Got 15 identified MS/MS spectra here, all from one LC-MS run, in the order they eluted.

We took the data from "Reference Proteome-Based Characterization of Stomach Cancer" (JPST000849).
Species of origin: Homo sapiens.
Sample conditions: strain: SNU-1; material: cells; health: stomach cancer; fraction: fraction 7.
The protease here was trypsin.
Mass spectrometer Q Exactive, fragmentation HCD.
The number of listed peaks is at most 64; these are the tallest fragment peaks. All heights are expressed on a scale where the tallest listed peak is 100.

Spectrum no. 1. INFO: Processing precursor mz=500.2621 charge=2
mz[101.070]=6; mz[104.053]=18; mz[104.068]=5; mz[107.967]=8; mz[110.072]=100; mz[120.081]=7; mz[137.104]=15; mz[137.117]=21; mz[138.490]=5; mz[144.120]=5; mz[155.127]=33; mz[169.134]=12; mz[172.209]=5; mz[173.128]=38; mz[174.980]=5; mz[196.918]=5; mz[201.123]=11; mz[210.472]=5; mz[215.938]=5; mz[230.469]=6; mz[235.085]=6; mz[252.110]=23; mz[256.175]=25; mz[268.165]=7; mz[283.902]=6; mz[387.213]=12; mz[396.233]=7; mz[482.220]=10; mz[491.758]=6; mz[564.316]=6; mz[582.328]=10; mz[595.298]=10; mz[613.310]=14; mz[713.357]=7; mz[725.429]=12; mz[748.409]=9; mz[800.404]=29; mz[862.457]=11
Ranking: {"HNFTIMTK[Label:13C(6)15N(2)]": "99%"}
Labelled peaks: 110.072: imm(H), 155.127: y1, 256.175: y2, 252.110: b2, 137.117: y1-H2O, 104.053: imm(M), 613.310: b5, 387.213: y3, 862.457: y7, 595.298: b5-H2O, 482.220: b4-H2O, 748.409: y6, 120.081: imm(F), 235.085: b2-NH3

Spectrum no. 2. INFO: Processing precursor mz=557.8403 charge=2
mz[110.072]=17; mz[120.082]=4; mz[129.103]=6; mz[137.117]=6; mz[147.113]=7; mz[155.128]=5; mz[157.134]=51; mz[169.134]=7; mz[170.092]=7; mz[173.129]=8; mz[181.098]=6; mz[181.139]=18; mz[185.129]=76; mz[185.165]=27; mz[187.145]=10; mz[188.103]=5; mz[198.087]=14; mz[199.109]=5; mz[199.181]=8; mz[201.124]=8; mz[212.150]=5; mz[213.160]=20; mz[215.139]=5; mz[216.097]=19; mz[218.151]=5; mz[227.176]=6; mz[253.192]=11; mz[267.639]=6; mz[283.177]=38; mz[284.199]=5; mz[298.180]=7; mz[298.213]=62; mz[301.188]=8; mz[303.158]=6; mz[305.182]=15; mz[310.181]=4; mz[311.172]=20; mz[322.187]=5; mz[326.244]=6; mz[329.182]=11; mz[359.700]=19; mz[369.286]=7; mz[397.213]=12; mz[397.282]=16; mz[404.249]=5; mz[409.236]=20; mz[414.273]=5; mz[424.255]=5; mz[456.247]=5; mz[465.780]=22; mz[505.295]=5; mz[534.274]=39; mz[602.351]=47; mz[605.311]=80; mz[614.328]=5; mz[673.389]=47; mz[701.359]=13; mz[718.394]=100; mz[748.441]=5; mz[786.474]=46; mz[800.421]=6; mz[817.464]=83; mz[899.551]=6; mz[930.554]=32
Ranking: {"ALIVLAHSER[Label:13C(6)]": "99%"}
Labelled peaks: 718.394: y6, 817.464: y7, 605.311: y5, 185.129: b2, 298.213: b3, 157.134: a2, 534.274: y4, 930.554: y8, 185.165: internal IV-CO, 465.780: y8++, 213.160: internal IV, 409.236: y7++, 359.700: y6++, 181.139: y1, 110.072: imm(H), 397.282: b4, 397.213: y3, 199.181: internal LI-CO, 369.286: a4, 326.244: internal LIV, 227.176: internal LI, 303.158: y5++, 322.187: internal LAH, 284.199: internal VLA, 310.181: y2

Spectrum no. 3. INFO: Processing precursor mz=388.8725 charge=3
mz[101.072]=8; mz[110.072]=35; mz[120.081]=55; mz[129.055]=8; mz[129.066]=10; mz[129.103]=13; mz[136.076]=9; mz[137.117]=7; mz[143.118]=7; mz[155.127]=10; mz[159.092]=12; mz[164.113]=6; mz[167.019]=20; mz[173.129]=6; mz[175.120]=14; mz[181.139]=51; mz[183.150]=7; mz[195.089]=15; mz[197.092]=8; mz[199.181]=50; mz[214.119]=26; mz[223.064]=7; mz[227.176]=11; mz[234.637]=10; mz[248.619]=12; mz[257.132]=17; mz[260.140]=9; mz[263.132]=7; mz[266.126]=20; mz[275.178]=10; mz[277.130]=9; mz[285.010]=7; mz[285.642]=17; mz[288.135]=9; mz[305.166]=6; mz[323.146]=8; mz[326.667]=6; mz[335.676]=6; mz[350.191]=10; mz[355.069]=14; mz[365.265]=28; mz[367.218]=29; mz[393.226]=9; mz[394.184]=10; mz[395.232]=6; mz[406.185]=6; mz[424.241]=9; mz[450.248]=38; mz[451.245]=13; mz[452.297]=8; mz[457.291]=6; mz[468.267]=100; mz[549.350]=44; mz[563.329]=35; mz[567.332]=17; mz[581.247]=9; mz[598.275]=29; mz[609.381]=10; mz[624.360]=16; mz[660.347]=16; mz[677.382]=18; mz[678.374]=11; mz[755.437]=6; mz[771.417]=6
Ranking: {"AGHQFGVTWR[Label:13C(6)]": "99%"}
Labelled peaks: 468.267: y3, 120.081: imm(F), 181.139: y1, 450.248: y7++, 110.072: imm(H), 367.218: y2, 598.275: b6, 266.126: b3, 567.332: y4, 624.360: y5, 195.089: internal GH, 451.245: y3-NH3, 159.092: imm(W), 129.066: b2, 350.191: y2-NH3, 394.184: b4, 234.637: y3++, 260.140: internal TW-CO, 581.247: b6-NH3, 288.135: internal TW, 101.072: a2, 323.146: internal GHQ, 164.113: y1-NH3

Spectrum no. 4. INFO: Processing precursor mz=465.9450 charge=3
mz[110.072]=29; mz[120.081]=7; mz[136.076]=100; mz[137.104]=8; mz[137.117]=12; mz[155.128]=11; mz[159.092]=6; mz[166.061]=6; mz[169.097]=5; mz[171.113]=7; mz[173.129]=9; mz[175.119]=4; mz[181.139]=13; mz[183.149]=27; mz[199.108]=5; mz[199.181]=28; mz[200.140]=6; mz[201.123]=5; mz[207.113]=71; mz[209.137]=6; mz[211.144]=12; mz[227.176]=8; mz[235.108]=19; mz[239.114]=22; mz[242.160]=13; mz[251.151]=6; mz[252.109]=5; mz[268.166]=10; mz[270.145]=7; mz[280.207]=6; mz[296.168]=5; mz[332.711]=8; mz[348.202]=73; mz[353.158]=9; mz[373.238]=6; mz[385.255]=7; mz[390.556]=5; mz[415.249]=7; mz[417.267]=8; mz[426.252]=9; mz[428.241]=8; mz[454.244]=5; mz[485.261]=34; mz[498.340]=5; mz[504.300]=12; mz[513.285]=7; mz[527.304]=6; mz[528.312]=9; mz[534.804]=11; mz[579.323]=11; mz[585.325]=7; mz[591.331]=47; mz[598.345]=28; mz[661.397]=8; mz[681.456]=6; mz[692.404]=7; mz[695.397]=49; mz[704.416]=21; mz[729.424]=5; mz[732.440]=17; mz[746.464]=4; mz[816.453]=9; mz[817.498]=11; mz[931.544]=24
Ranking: {"LLTHNLLSSHVR[Label:13C(6)]": "99%"}
Labelled peaks: 591.331: y5, 110.072: imm(H), 199.181: a2, 931.544: y8, 704.416: y6, 181.139: y1, 504.300: y4, 817.498: y7, 534.804: y9++, 579.323: b5, 353.158: internal THN, 417.267: y3, 227.176: b2, 585.325: y10++, 692.404: b6, 209.137: y3++, 280.207: y2, 390.556: y10+++, 296.168: y5++

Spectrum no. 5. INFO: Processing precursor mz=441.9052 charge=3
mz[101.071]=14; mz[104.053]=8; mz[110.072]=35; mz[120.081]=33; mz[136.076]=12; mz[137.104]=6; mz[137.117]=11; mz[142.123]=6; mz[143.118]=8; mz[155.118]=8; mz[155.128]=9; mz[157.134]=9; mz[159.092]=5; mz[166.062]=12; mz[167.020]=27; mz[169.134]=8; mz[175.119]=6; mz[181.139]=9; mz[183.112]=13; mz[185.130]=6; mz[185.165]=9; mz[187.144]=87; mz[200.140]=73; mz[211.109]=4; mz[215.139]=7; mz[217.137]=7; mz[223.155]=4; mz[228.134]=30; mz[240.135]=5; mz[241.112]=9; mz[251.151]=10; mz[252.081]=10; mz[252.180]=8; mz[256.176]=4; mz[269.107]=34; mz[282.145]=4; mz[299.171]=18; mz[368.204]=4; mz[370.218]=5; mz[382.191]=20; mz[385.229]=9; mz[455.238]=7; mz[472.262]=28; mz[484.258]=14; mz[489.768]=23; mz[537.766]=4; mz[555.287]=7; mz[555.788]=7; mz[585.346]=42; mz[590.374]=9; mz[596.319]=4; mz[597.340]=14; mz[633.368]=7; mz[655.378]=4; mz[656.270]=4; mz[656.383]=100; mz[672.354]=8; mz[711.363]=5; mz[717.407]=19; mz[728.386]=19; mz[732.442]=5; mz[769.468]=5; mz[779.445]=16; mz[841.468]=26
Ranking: {"TIMHLMINNTK[Label:13C(6)15N(2)]": "99%"}
Labelled peaks: 187.144: a2, 110.072: imm(H), 472.262: internal LMIN, 841.468: y7, 489.768: y8++, 382.191: internal IMH, 728.386: y6, 299.171: y5++, 484.258: y4, 597.340: y5, 137.117: y1-H2O, 155.128: y1, 104.053: imm(M), 215.139: b2, 555.788: y9++ M+1, 555.287: y9++, 370.218: y3, 711.363: y6-NH3, 256.176: y2, 596.319: b5

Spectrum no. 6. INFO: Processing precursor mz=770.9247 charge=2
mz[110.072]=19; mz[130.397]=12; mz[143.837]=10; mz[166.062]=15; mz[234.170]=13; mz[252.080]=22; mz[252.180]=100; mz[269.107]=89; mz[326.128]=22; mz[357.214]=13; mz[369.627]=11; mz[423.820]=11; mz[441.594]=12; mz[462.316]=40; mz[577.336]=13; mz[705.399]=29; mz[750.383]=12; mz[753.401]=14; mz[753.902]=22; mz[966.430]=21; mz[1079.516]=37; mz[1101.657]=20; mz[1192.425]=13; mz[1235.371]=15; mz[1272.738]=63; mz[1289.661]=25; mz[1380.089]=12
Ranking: {"MHGGGPTVTAGLPLPK[Label:13C(6)15N(2)]": "90%"}
Labelled peaks: 252.180: y2, 269.107: b2, 1272.738: y14, 462.316: y4, 1079.516: b12, 705.399: y15++, 1289.661: b14, 326.128: b3, 966.430: b11, 1101.657: y11, 110.072: imm(H), 234.170: y2-H2O

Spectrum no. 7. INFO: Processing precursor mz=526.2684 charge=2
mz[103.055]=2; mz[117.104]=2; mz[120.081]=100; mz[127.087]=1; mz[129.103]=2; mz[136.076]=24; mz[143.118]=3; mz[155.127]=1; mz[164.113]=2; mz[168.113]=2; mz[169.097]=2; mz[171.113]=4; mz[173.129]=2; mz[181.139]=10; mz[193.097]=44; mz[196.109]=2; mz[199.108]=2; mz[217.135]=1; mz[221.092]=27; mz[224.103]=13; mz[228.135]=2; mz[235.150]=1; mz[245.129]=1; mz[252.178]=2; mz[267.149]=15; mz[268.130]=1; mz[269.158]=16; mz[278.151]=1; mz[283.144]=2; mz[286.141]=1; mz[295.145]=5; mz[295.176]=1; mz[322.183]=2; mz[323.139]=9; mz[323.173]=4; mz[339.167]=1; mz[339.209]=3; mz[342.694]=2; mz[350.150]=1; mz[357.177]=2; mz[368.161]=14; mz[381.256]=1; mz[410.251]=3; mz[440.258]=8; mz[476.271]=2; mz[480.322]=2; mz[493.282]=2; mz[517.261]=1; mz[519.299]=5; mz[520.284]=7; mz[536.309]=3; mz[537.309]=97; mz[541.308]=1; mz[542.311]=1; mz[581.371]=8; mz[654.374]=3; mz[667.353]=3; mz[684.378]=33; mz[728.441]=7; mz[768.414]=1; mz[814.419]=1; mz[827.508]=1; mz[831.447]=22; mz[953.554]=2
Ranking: {"GYFFPTSAR[Label:13C(6)]": "99%"}
Labelled peaks: 120.081: imm(F), 537.309: y5, 193.097: a2, 684.378: y6, 221.092: b2, 136.076: imm(Y), 831.447: y7, 269.158: y5++, 267.149: internal FF-CO, 368.161: b3, 181.139: y1, 440.258: y4, 520.284: y5-NH3, 519.299: y5-H2O, 295.145: internal FF, 171.113: internal PT-CO, 339.209: y3, 667.353: y6-NH3, 199.108: internal PT, 164.113: y1-NH3, 342.694: y6++, 322.183: y3-NH3, 357.177: internal PTSA, 252.178: y2, 217.135: internal FP-CO, 245.129: internal FP, 268.130: internal PTS-H2O, 517.261: precursor-H2O++, 350.150: b3-H2O, 814.419: y7-NH3, 235.150: y2-NH3, 286.141: internal PTS

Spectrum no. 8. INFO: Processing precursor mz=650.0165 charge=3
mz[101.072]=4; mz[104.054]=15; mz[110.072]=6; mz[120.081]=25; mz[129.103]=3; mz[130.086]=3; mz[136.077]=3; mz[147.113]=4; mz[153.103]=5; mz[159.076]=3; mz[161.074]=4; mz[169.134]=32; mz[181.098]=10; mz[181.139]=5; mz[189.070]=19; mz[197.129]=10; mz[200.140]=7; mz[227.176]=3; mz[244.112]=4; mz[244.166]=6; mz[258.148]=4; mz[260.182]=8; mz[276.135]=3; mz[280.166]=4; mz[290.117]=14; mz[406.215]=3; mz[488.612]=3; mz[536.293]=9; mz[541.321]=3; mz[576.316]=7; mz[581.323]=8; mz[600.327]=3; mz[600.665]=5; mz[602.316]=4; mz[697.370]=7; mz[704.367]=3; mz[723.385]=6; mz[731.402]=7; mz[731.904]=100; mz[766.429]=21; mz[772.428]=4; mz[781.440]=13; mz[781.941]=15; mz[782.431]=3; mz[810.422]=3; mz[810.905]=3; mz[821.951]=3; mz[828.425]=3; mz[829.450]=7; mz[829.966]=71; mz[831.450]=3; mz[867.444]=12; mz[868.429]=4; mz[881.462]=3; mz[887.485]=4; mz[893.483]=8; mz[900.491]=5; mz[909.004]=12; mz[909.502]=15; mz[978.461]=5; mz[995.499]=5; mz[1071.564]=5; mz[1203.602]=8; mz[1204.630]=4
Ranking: {"MGTPVPR[Label:13C(6)]PPQDMGQIGVR[Label:13C(6)]": "99%"}
Labelled peaks: 731.904: y13++, 829.966: y15++, 169.134: internal PV-CO, 766.429: y7, 189.070: b2, 104.054: imm(M), 909.502: y17++ M+1, 781.941: y14++ M+1, 290.117: b3, 781.440: y14++, 909.004: y17++, 197.129: internal PV, 260.182: internal PR[Label:13C(6)], 697.370: internal PR[Label:13C(6)]PPQD, 723.385: y13-NH3++, 900.491: y17-NH3++, 181.139: y1, 602.316: y11++, 101.072: imm(Q), 161.074: a2, 772.428: y14-H2O++, 881.462: y8, 159.076: internal GT

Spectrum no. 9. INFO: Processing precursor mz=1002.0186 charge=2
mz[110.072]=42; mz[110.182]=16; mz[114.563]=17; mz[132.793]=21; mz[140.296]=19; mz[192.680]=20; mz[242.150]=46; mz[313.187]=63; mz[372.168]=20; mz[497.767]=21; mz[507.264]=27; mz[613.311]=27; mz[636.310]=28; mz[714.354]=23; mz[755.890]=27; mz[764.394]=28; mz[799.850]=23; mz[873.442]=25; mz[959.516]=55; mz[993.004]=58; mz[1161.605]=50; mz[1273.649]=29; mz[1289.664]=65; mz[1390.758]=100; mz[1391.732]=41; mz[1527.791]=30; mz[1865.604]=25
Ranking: {"LQAYHTQTTPLIEYYR[Label:13C(6)]": "99%"}
Labelled peaks: 1390.758: y11, 1289.664: y10, 313.187: b3, 993.004: precursor-H2O++, 959.516: y7, 1161.605: y9, 242.150: b2, 110.072: imm(H), 1527.791: y12, 764.394: y12++, 636.310: y4, 507.264: y3, 755.890: y12-NH3++, 613.311: b5, 714.354: b6, 372.168: internal AYH

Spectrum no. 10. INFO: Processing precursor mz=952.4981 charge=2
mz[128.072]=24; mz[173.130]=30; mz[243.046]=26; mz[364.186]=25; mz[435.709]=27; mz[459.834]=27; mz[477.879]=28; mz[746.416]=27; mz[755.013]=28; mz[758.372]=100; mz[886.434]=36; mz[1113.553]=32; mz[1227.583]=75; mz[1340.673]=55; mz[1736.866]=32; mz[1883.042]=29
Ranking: {"VTSYIINNLQPDTTYR[Label:13C(6)]": "90%"}
Labelled peaks: 758.372: y6, 1227.583: y10, 1340.673: y11, 886.434: y7, 1113.553: y9, 173.130: a2, 364.186: internal SYI

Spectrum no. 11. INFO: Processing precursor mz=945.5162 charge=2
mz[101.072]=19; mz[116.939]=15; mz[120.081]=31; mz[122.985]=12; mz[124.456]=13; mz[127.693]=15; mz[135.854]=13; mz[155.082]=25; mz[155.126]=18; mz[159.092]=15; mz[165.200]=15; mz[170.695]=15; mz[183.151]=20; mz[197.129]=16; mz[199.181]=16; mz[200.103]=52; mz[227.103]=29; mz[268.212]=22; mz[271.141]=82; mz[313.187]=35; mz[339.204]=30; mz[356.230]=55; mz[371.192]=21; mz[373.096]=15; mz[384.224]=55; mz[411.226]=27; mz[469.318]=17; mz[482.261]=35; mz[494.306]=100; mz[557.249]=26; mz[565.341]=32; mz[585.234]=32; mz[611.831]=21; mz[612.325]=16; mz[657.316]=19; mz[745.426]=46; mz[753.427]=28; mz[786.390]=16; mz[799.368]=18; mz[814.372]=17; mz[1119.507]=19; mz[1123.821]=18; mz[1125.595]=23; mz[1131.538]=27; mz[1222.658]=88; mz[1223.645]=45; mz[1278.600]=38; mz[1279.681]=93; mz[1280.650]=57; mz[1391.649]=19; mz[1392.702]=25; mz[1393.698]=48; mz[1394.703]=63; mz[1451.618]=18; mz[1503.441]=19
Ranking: {"AAGALLNGPPQFSTAPEIK[Label:13C(6)15N(2)]": "99%"}
Labelled peaks: 494.306: y4, 1279.681: y12, 1222.658: y11, 271.141: b4, 1394.703: y13 M+1, 384.224: b5, 356.230: a5, 200.103: b3, 1393.698: y13, 313.187: internal AGAL, 565.341: y5, 120.081: imm(F), 227.103: internal PE, 753.427: y7, 411.226: internal APEI, 155.082: internal GP, 1125.595: y10, 268.212: y2, 611.831: y11++, 101.072: imm(Q), 155.126: y1

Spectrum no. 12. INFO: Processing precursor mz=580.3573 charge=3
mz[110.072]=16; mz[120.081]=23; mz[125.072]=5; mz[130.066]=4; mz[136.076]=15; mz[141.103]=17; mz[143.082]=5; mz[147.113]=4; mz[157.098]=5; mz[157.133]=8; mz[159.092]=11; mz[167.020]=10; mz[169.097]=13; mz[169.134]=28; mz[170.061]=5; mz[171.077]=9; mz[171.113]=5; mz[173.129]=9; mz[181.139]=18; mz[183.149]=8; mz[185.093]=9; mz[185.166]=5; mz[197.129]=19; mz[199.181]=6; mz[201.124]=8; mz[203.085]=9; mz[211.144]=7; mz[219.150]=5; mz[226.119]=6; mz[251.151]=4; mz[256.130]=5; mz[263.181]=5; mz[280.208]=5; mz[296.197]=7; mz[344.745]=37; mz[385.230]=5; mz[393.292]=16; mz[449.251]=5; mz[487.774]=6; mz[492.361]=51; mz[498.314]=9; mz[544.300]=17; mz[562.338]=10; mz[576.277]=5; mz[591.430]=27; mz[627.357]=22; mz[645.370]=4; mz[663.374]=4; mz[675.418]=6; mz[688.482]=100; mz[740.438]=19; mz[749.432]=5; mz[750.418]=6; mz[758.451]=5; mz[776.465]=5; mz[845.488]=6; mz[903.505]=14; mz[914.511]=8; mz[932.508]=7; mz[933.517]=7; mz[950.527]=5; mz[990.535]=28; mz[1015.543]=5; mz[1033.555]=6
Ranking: {"LPLHTLTSSTPVVLVR[Label:13C(6)]": "99%"}
Labelled peaks: 688.482: y6, 492.361: y4, 344.745: y6++, 169.134: internal PV-CO, 591.430: y5, 197.129: internal PV, 181.139: y1, 110.072: imm(H), 393.292: y3, 562.338: b5, 183.149: a2, 211.144: b2, 296.197: internal PVV, 675.418: b6, 845.488: b8-H2O, 758.451: b7-H2O, 280.208: y2, 263.181: y2-NH3, 776.465: b7, 950.527: b9, 449.251: internal PLHT, 251.151: internal LH

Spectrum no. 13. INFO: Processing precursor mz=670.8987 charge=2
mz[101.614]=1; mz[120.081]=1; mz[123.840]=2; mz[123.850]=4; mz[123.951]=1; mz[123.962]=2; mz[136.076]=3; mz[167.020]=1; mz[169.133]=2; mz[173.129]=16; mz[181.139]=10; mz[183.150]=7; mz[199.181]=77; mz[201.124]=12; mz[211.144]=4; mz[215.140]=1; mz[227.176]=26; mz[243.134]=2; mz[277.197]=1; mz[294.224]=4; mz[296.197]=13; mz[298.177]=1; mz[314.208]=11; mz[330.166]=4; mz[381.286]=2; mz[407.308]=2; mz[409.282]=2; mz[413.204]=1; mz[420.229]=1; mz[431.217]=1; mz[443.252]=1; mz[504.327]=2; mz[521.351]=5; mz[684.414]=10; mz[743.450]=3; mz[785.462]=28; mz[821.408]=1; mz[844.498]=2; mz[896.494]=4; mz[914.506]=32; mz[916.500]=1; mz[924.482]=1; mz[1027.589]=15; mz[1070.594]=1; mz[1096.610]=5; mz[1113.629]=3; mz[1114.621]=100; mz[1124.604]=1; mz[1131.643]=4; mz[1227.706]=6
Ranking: {"IISLETYNLLR[Label:13C(6)]": "99%"}
Labelled peaks: 1114.621: y9, 199.181: a2, 914.506: y7, 785.462: y6, 227.176: b2, 173.129: internal IS-CO, 1027.589: y8, 296.197: b3-H2O, 201.124: internal IS, 314.208: b3, 684.414: y5, 181.139: y1, 1227.706: y10, 521.351: y4, 1096.610: y9-H2O, 330.166: internal SLE, 896.494: y7-H2O, 294.224: y2, 136.076: imm(Y), 243.134: internal LE, 407.308: y3, 409.282: b4-H2O, 504.327: y4-NH3, 443.252: internal ISLE, 215.140: internal LE-CO, 431.217: internal SLET, 277.197: y2-NH3

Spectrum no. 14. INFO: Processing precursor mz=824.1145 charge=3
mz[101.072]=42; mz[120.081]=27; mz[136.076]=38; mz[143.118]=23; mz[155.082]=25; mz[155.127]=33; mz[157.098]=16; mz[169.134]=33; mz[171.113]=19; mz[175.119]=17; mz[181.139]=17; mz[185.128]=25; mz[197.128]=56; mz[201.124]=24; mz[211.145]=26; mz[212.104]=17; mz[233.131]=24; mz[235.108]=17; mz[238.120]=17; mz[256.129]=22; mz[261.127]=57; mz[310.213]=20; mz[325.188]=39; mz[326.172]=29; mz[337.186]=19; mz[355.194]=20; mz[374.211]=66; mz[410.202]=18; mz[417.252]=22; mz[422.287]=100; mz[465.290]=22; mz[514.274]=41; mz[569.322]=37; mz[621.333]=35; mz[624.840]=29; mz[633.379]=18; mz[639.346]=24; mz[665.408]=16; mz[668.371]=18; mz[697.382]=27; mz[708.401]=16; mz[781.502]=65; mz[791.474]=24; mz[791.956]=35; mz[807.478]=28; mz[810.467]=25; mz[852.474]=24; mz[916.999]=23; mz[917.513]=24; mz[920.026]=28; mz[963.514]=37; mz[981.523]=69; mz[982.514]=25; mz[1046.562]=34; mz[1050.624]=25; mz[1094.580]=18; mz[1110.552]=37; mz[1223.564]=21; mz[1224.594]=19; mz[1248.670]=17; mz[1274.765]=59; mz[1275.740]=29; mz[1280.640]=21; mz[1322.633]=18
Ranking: {"GPTVGGGLPGIGVQGLEGNLQM[Oxidation]PGIK[Label:13C(6)15N(2)]": "90%"}
Labelled peaks: 422.287: y4, 981.523: y9, 101.072: imm(Q), 325.188: internal GGLP, 569.322: y5, 1110.552: y10, 963.514: b12, 621.333: b8-H2O, 155.127: y1, 697.382: y6, 155.082: b2, 810.467: y7, 639.346: b8, 256.129: b3, 355.194: b4, 337.186: b4-H2O, 633.379: y6-CH4SO, 238.120: b3-H2O

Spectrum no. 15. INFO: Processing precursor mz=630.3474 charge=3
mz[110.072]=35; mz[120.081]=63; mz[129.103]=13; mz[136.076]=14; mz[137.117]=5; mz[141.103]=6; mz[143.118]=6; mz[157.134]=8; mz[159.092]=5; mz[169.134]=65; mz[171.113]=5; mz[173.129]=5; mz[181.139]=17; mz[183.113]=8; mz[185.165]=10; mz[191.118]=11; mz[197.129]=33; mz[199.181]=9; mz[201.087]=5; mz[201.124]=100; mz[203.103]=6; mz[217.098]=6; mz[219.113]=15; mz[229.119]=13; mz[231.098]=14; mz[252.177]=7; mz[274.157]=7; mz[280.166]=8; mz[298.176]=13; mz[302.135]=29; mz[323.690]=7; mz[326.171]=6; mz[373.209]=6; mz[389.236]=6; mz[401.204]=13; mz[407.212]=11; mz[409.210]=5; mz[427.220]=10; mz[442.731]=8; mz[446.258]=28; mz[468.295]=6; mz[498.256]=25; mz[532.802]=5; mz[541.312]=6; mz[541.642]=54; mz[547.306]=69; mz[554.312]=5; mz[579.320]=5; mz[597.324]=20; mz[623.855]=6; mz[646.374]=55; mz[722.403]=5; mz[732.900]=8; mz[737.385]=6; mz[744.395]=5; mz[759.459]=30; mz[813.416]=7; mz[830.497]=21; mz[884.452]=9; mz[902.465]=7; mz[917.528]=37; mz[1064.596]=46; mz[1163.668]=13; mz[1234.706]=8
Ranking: {"DLPVTEAVFSALVTGHAR[Label:13C(6)]": "99%"}
Labelled peaks: 201.124: a2, 547.306: y5, 169.134: internal PV-CO, 120.081: imm(F), 646.374: y6, 1064.596: y10, 917.528: y9, 110.072: imm(H), 197.129: internal PV, 759.459: y7, 302.135: internal TEA, 446.258: y4, 498.256: internal PVTEA, 830.497: y8, 597.324: internal PVTEAV, 181.139: y1, 231.098: internal TE, 298.176: a3, 401.204: internal VTEA, 229.119: b2, 1163.668: y11, 427.220: internal PVTE, 732.900: y14++, 1234.706: y12, 323.690: y6++, 252.177: y2, 274.157: y5++, 389.236: y3, 143.118: internal AV-CO, 326.171: b3, 203.103: internal TE-CO, 171.113: internal AV, 532.802: y10++, 554.312: y16+++, 201.087: internal EA